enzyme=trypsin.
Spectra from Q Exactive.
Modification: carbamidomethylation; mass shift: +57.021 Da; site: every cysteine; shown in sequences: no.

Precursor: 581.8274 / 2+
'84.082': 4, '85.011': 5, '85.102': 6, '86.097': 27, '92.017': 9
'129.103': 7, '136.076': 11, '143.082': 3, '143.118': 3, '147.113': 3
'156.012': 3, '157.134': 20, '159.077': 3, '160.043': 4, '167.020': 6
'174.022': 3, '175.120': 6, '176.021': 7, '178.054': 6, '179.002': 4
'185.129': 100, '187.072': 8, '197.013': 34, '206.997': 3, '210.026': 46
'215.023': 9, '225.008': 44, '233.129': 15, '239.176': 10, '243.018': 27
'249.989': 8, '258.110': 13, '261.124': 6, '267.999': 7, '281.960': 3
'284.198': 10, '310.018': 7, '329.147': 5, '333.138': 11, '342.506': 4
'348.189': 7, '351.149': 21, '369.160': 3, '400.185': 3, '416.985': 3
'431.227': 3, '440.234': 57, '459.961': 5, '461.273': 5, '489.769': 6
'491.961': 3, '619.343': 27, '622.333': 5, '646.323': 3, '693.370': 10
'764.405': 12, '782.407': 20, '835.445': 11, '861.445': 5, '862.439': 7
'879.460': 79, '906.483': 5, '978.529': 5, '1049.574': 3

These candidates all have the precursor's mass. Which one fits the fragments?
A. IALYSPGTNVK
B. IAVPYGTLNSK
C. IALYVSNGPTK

B, IAVPYGTLNSK. For the b and y ions, the match counts are 6 for A, 12 for B and 6 for C.

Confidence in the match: 99%
Matched peaks: 185.13: b2+, 879.46: y8+, 440.23: y8++, 86.10: imm(L/I), 619.34: y6+, 157.13: a2+, 782.41: y7+, 233.13: int. PY-CO, 136.08: imm(Y), 284.20: b3+, 348.19: y3+, 862.44: y8-NH3+, 129.10: y1-H2O+, 261.12: int. PY, 489.77: y9++, 461.27: y4+, 861.45: y8-H2O+, 978.53: y9+, 84.08: imm(K-NH3), 159.08: int. GT, 1049.57: y10+, 646.32: int. PYGTLN, 147.11: y1+, 431.23: y8-H2O++